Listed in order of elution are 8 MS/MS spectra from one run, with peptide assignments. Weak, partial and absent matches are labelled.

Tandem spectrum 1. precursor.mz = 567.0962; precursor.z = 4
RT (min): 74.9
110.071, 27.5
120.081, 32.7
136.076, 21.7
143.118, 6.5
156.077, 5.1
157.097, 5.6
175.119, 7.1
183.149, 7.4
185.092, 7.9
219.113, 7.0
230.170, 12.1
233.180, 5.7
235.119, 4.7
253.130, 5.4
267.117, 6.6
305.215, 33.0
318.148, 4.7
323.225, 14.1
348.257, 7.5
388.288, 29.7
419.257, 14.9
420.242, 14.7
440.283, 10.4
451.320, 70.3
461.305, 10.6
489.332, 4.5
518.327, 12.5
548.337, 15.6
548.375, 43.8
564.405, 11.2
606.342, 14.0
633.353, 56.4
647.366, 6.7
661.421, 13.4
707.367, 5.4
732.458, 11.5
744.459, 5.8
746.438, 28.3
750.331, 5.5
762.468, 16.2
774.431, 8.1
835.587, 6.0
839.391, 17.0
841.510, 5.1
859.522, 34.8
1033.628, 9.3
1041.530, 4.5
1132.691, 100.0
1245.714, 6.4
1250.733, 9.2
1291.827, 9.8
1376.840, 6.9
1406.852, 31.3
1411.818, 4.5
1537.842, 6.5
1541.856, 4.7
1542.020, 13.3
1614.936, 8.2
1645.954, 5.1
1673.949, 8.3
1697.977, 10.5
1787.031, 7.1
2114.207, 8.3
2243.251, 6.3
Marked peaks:
  451.32 y1 +K[TMTpro]
  762.47 y4 +ET[Dehydrated]V
  419.26 b1 +[TMTpro]-N
  518.33 b2 +V
  633.35 b3 +D
  746.44 b4 +I
  859.52 b5 +L
  1291.83 b6 +K[TMTpro]
  1406.85 b7 +D
  744.46 y4-18
  841.51 b5-18
  1614.94 b9-18
  1697.98 b10-18
  661.42 internal LK[TMTpro]D
  774.43 internal K[TMTpro]DPE
  305.22 intact tag
Best hit: [TMTpro]-NVDILK[TMTpro]DPET[Dehydrated]VK[TMTpro] (low, 50%); alternatively [TMTpro]-NVDILK[TMTpro]DPE[Dehydrated]TVK[TMTpro] (low, 40%)
Positional isomers that this scan does not fully resolve.

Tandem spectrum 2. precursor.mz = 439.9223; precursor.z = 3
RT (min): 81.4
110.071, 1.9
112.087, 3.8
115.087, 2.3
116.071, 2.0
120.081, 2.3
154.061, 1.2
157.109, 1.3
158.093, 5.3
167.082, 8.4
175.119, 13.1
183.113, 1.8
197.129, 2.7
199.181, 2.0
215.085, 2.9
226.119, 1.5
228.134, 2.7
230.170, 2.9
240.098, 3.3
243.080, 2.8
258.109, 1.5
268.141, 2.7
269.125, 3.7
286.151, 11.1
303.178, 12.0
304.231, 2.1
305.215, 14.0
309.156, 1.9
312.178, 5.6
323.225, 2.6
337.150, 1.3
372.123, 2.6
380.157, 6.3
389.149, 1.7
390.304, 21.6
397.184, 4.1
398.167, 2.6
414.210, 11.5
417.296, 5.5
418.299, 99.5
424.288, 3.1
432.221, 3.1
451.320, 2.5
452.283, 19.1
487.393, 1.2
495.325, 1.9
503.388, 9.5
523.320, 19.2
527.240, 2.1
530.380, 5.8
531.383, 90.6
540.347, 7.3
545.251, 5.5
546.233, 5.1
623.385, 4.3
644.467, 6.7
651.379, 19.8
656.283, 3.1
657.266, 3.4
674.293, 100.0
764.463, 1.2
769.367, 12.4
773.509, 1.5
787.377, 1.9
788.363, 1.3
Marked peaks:
  175.12 y1 +R
  303.18 y2 +Q
  414.21 y3 +E[Dehydrated]
  545.25 y4 +M
  674.29 y5 +E
  787.38 y6 +I
  418.30 b1 +[TMTpro]-L
  531.38 b2 +L
  644.47 b3 +I
  773.51 b4 +E
  157.11 y1-18
  158.09 y1-17
  286.15 y2-17
  397.18 y3-17
  527.24 y4-18
  656.28 y5-18
  657.27 y5-17
  769.37 y6-18
  390.30 a1
  503.39 a2
  215.09 internal ME[Dehydrated]-28
  240.10 internal E[Dehydrated]Q
  243.08 internal ME[Dehydrated]
  372.12 internal EME[Dehydrated]
  112.09 imm. R-17
  305.22 intact tag
Best hit: [TMTpro]-LLIEME[Dehydrated]QR (high, 90%)
Formula: C52[13C]7H101N13[15N]2O16S | Mass error: +0.3 ppm | Protein: Creatine kinase B-type (Ckb, P07335) | Taxon: Rattus norvegicus

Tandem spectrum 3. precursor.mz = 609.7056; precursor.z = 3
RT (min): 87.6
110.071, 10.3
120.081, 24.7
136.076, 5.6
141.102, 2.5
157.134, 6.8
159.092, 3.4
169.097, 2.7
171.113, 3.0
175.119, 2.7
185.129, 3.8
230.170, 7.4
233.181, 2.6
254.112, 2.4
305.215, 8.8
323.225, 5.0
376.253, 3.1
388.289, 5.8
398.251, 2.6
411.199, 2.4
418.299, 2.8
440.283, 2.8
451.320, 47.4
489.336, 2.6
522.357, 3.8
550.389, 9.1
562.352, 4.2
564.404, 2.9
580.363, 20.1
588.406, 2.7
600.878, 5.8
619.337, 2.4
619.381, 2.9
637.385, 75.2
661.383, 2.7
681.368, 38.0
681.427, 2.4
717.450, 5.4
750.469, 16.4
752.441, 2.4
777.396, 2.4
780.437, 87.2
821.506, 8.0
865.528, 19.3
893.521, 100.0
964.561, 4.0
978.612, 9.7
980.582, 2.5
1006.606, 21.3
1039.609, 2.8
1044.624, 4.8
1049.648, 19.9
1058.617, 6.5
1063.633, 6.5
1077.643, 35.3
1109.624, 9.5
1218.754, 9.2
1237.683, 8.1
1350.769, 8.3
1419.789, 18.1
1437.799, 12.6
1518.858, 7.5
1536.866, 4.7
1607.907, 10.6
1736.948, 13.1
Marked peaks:
  451.32 y1 +K[TMTpro]
  580.36 y2 +E
  637.39 y3 +G
  750.47 y4 +I
  821.51 y5 +A
  398.25 b4
  681.37 b7 +PAD
  780.44 b8 +V
  893.52 b9 +I
  1006.61 b10 +L
  1077.64 b11 +A
  562.35 y2-18
  752.44 a8
  865.53 a9
  978.61 a10
  1049.65 a11
  141.10 internal PA-28
  157.13 internal LA-28
  169.10 internal PA
  171.11 internal GL
  185.13 internal LA
  305.22 intact tag
Best hit: AGLRPADVILAIGEK[TMTpro] (very high, 99%)
Formula: C76[13C]7H144N20[15N]2O23 | Mass error: -0.0 ppm | Protein: Serine protease HTRA2, mitochondrial (Htra2, F7FLZ6) | Taxon: Rattus norvegicus

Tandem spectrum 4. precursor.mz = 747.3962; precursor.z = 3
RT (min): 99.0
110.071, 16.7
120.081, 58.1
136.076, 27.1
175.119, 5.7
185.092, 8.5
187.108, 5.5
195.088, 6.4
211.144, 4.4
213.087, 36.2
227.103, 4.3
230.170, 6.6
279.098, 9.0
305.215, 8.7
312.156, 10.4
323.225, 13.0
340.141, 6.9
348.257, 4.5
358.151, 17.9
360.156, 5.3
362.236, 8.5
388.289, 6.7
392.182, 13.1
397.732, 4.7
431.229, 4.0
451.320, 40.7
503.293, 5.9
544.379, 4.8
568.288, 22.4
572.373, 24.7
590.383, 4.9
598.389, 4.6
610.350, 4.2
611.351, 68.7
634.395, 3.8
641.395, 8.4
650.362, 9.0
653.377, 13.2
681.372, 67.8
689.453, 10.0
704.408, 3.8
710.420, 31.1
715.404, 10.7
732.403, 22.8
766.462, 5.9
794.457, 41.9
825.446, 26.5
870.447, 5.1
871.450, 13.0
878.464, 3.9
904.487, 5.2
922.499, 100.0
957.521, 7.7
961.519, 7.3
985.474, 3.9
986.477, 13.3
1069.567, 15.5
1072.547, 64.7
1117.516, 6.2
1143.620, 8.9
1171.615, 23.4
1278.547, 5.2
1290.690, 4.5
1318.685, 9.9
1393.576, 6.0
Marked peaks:
  451.32 y1 +K[TMTpro]
  611.35 y2 +C[Carbamidomethyl]
  710.42 y3 +V
  825.45 y4 +D
  922.50 y5 +P
  1069.57 y6 +F
  195.09 b2 +HG
  358.15 b3 +Y
  568.29 b5 +PL
  681.37 b6 +I
  794.46 b7 +L
  397.73 b7^2+
  957.52 b8 +Y
  1072.55 b9 +D
  1171.62 b10 +V
  1318.69 b11 +F
  904.49 y5-18
  340.14 b3-18
  653.38 a6
  766.46 a7
  1143.62 a10
  1290.69 a11
  185.09 internal PD-28
  211.14 internal PL
  213.09 internal PD
  279.10 internal YD
  312.16 internal PDV
  360.16 internal FPD
  392.18 internal LYD
  431.23 internal GYPL
  715.40 internal PLILYD
  110.07 imm. H
  120.08 imm. F
  136.08 imm. Y
  305.22 intact tag
Best hit: HGYPLILYDVFPDVC[Carbamidomethyl]K[TMTpro] (very high, 99%)
Formula: C100[13C]7H159N21[15N]2O27S | Mass error: -0.2 ppm | Protein: 3-hydroxyisobutyrate dehydrogenase, mitochondrial (Hibadh, P29266) | Taxon: Rattus norvegicus

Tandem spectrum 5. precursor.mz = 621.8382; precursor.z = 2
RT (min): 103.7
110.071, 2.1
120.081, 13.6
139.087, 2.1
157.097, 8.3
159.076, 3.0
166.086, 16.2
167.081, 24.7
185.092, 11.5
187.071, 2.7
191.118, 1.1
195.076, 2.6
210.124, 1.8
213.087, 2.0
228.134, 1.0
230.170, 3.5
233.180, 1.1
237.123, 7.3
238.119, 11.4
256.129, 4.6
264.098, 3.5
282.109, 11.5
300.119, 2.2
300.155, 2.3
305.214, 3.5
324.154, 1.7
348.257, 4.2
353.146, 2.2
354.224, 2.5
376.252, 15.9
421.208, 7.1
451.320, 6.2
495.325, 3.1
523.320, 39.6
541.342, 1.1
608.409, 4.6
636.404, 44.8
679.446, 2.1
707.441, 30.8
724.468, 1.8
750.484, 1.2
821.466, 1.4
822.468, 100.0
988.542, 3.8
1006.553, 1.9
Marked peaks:
  166.09 y1 +F
  237.12 y2 +A
  324.15 y3 +S
  421.21 y4 +P
  376.25 b1 +[TMTpro]-A
  523.32 b2 +F
  636.40 b3 +L
  707.44 b4 +A
  822.47 b5 +D
  1006.55 b7 +PS
  988.54 b7-18
  348.26 a1
  495.33 a2
  608.41 a3
  679.45 a4
  157.10 internal PS-28
  159.08 internal SA
  167.08 internal PS-18
  185.09 internal PS
  187.07 internal AD
  213.09 internal DP
  238.12 internal PSA-18
  256.13 internal PSA
  282.11 internal DPS-18
  300.12 internal DPS
  300.16 internal LAD
  120.08 imm. F
  305.21 intact tag
Best hit: [TMTpro]-AFLADPSAF (very high, 99%)
Formula: C53[13C]7H88N10[15N]2O16 | Mass error: +0.1 ppm

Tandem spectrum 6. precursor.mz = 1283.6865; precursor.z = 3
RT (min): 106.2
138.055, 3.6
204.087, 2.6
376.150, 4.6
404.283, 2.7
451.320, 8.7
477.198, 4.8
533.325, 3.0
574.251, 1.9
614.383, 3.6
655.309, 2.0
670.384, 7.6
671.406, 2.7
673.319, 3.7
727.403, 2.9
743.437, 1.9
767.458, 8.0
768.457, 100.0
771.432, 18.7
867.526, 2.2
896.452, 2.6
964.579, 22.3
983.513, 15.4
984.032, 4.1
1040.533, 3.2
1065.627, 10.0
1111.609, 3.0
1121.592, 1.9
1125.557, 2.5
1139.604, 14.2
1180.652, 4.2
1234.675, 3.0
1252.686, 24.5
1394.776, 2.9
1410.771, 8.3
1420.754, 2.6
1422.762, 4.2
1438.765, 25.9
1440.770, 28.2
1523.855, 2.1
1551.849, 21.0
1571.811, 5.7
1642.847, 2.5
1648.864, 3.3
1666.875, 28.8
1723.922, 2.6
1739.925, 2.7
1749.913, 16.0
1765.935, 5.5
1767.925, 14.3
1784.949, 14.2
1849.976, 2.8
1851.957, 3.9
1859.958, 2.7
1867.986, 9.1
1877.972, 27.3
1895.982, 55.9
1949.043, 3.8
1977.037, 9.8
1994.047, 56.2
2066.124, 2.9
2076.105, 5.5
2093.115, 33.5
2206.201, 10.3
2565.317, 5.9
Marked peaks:
  451.32 y1 +K[TMTpro]
  614.38 y2 +Y
  671.41 y3 +G
  768.46 y4 +P
  867.53 y5 +V
  964.58 y6 +P
  1065.63 y7 +T
  1180.65 y8 +D
  1440.77 y10 +PY
  1571.81 y11 +M
  1642.85 y12 +A
  404.28 b1 +[TMTpro]-V
  533.33 b2 +E
  670.38 b3 +H
  771.43 b4 +T
  983.51 b6 +PN[Deamidated]
  1040.53 b7 +G
  1139.60 b8 +V
  1252.69 b9 +L
  1438.77 b10 +W
  1551.85 b11 +L
  1666.88 b12 +D
  1767.93 b13 +T
  1895.98 b14 +Q
  1422.76 y10-18
  1121.59 b8-18
  1234.68 b9-18
  1420.75 b10-18
  1648.86 b12-18
  1749.91 b13-18
  1877.97 b14-18
  1977.04 b15-18
  2076.11 b16-18
  743.44 a4
  1111.61 a8
  1410.77 a10
  1523.86 a11
  1739.93 a13
  1867.99 a14
  376.15 internal PYD
  477.20 internal PYDT
  574.25 internal PYDTP
  673.32 internal PYDTPV
Best hit: [TMTpro]-VEHTPN[Deamidated]GVLWLDTQVVLAMPYDTPVPGYK[TMTpro] (very high, 98%)
Formula: C166[13C]14H276N36[15N]4O50S | Mass error: +0.5 ppm | Protein: Glycogen phosphorylase, brain form (Pygb, P53534) | Taxon: Rattus norvegicus

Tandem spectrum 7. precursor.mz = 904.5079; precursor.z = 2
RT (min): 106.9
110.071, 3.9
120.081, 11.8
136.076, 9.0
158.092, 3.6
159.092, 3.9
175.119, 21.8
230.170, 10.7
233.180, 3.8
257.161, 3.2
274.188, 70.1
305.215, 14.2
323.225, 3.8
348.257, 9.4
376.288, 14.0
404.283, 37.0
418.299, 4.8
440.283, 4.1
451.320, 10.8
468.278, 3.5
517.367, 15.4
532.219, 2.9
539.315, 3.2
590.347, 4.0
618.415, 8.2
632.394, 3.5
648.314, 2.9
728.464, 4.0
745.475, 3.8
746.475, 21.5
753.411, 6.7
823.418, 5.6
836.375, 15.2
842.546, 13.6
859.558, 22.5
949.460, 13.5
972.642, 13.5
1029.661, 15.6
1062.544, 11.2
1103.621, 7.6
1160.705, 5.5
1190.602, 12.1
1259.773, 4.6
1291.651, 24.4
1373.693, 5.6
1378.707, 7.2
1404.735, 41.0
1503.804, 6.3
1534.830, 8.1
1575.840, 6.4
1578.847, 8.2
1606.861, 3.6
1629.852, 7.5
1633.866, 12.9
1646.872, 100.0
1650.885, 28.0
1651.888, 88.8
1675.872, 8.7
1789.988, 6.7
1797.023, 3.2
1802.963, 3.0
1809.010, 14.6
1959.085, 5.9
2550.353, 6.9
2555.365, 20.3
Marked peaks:
  175.12 y1 +R
  274.19 y2 +V
  648.31 y5 +VC[Carbamidomethyl]D
  836.38 y7 +GM
  949.46 y8 +L
  1062.54 y9 +L
  1190.60 y10 +Q
  1291.65 y11 +T
  1404.74 y12 +L
  404.28 b1 +[TMTpro]-V
  517.37 b2 +L
  618.42 b3 +T
  746.48 b4 +Q
  859.56 b5 +L
  972.64 b6 +L
  1029.66 b7 +G
  1160.71 b8 +M
  1259.77 b9 +V
  1534.83 b11 +C[Carbamidomethyl]D
  158.09 y1-17
  257.16 y2-17
  532.22 y4-17
  728.46 b4-18
  376.29 a1
  305.22 intact tag
Best hit: [TMTpro]-VLTQLLGMVC[Carbamidomethyl]DVR (very high, 99%)
Formula: C72[13C]7H139N19[15N]2O22S2 | Mass error: -0.4 ppm

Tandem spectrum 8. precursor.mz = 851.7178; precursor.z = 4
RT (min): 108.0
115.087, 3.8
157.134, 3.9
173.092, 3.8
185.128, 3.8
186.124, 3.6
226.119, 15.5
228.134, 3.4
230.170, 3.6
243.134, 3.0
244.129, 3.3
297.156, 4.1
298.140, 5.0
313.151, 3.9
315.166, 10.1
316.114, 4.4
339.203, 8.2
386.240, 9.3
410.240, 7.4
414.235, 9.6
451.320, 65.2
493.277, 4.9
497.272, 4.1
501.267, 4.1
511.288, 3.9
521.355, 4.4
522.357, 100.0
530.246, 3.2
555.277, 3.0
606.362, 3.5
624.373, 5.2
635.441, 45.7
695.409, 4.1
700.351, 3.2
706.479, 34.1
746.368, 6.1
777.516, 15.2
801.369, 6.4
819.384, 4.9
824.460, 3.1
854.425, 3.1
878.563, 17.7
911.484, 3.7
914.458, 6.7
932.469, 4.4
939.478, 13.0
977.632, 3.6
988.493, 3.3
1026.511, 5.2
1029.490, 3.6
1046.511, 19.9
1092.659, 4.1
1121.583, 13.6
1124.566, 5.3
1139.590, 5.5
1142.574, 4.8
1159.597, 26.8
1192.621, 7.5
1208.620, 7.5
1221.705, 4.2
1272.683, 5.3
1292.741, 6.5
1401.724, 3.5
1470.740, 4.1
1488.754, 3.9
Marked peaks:
  451.32 y1 +K[TMTpro]
  522.36 y2 +A
  635.44 y3 +L
  706.48 y4 +A
  777.52 y5 +A
  878.56 y6 +T
  977.63 y7 +V
  1092.66 y8 +D
  1221.71 y9 +E
  1292.74 y10 +A
  315.17 b3 +LSN
  414.24 b4 +V
  501.27 b5 +S
  819.38 b9
  932.47 b10 +I
  1046.51 b11 +N
  1159.60 b12 +L
  1272.68 b13 +L
  1401.72 b14 +E
  1488.75 b15 +S
  297.16 b3-18
  298.14 b3-17
  801.37 b9-18
  914.46 b10-18
  1029.49 b11-17
  1142.57 b12-17
  1470.74 b15-18
  386.24 a4
  157.13 internal LA-28
  173.09 internal AT
  185.13 internal LA
  226.12 internal PQ
  228.13 internal IN
  243.13 internal LE
  244.13 internal TAA
  313.15 internal SPQ
  316.11 internal AED
  339.20 internal PQL
  410.24 internal PQLA
  511.29 internal PQLAT
  624.37 internal PQLATL
Best hit: LSNVSSSGSINLLESPQLATLAEDVTAALAK[TMTpro] (very high, 99%)
Formula: C141[13C]7H252N36[15N]2O52 | Mass error: +0.1 ppm | Protein: Microtubule-associated protein 2 (Map2, P15146) | Taxon: Rattus norvegicus

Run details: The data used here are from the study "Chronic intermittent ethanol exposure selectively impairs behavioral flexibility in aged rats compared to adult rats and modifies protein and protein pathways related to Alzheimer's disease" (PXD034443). The sample was prepared from Rattus norvegicus. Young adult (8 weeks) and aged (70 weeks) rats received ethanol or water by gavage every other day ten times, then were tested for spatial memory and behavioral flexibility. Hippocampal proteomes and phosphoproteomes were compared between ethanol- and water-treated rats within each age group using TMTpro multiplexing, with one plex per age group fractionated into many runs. Sample conditions: material: hippocampus; time: young adult (8 weeks old at start); tmt mix: ethanol gavage and water gavage rats; fraction: 5. The proteins underwent trypsin digestion. These spectra were measured on Q Exactive HF.